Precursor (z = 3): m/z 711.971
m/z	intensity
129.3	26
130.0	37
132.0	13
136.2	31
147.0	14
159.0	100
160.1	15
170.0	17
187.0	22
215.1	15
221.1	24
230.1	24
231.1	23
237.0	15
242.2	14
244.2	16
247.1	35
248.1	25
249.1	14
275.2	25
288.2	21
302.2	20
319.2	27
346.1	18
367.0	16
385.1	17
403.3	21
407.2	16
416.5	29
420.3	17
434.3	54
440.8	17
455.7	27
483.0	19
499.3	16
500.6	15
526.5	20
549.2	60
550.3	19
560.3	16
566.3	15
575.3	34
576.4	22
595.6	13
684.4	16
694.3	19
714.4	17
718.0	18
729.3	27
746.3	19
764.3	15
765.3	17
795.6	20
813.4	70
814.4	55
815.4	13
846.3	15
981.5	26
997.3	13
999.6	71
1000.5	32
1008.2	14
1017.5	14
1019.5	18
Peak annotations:
y(1): 147.0
y(3): 319.2
y(4): 434.3
y(5): 549.2
y(7): 813.4
y(7)^2: 407.2
y(8): 999.6
b(7): 764.3
y(2)-H2O: 230.1
y(3)-NH3: 302.2
y(6)-H2O: 694.3
b(5)-H2O: 575.3
b(7)-H2O: 746.3
b(8)-NH3: 846.3
y(5)^2 or b(2)-NH3: 275.2
imm(Y): 136.2
imm(W): 159.0
y(5) M+1: 550.3
y(8) M+1: 1000.5
Candidate peptides:
1. QYAN(deam)DNGVDGVWTYDDATK isolated at M+1 [0.60]
2. Q(deam)YANDNGVDGVWTYDDATK isolated at M+1 [0.20]

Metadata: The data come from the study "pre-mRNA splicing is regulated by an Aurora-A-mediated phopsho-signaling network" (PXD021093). Source organism: Homo sapiens. Conditions of this sample: strain: U2OS; material: whole cell extract; treatment: paclitaxel (mitotic arrest); dose: 1 µg/ml; time: 18 h; extract: anti-GFP affinity purification, on-bead digest. Proteolytic enzyme: trypsin. Spectrometer: Orbitrap Fusion. Fragment masses are of low resolution, good to about 0.5 m/z.